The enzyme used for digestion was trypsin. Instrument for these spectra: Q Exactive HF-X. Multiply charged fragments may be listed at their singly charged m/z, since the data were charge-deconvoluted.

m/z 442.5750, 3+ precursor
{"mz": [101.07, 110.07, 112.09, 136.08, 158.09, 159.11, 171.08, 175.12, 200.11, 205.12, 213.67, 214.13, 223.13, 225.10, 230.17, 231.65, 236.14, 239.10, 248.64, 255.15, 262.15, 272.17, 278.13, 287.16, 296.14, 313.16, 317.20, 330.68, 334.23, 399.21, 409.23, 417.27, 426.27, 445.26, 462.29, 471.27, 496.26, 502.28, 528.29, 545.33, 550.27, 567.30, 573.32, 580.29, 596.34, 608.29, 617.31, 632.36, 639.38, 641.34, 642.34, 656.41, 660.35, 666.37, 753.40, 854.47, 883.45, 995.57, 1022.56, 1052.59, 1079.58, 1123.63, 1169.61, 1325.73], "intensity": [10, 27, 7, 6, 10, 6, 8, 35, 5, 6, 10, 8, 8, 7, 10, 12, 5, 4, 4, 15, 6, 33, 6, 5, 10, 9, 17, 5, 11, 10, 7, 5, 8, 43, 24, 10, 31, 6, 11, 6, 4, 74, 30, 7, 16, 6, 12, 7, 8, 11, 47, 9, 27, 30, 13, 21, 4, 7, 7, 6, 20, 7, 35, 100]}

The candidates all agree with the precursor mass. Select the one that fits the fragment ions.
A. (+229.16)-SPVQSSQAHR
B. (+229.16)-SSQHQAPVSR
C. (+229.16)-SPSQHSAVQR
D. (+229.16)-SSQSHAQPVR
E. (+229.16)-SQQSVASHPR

E. For the b and y ions, the match counts are 2 for A, 4 for B, 2 for C, 2 for D and 13 for E.

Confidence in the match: 0.99
Ion assignments: 175.12 is y1, 272.17 is y2, 409.23 is y3, 205.12 is y3++, 496.26 is y4, 248.64 is y4++, 567.30 is y5, 666.37 is y6, 753.40 is y7, 317.20 is b1, 445.26 is b2, 573.32 is b3, 660.35 is b4, 158.09 is y1-NH3, 255.15 is y2-NH3, 550.27 is y5-NH3, 642.34 is b4-H2O, 417.27 is a2, 545.33 is a3, 632.36 is a4, 225.10 is internal SH, 278.13 is internal ASH-H2O, 296.14 is internal ASH, 101.07 is imm(Q), 110.07 is imm(H), 112.09 is imm(R-NH3), 230.17 is tag ion